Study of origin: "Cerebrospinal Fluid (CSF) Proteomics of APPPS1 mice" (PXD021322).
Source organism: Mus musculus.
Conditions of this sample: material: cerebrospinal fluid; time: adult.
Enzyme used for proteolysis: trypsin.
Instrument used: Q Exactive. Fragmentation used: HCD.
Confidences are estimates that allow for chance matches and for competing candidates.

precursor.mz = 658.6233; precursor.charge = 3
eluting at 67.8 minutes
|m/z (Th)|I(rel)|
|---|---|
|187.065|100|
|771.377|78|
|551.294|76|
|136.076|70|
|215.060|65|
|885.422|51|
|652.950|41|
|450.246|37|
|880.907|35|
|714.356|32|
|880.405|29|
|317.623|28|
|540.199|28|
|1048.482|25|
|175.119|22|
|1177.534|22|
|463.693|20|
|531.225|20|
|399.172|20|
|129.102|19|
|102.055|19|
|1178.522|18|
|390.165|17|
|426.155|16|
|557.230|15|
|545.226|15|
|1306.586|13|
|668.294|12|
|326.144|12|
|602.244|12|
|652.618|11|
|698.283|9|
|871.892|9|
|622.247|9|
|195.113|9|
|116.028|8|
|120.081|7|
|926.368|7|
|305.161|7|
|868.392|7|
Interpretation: C(pyrocam)APNNKEEYNGYTGAFR
Confidence in the match: fair
Annotation:
- 175.119: y1
- 450.246: y4
- 551.294: y5
- 714.356: y6
- 771.377: y7
- 885.422: y8
- 1048.482: y9
- 1177.534: y10
- 1306.586: y11
- 880.405: y15(2+)
- 668.294: b6
- 399.172: b7(2+)
- 926.368: b8
- 463.693: b8(2+)
- 545.226: b9(2+)
- 602.244: b10(2+)
- 305.161: y2-NH3
- 868.392: y8-NH3
- 871.892: y15-NH3(2+)
- 390.165: b7-H2O(2+)
- 622.247: b11-NH3(2+)
- 652.618: parent-H2O(3+)
- 652.950: parent-NH3(3+)
- 326.144: int PNN
- 102.055: immonium E
- 120.081: immonium F
- 136.076: immonium Y
- 880.907: y15(2+) M+1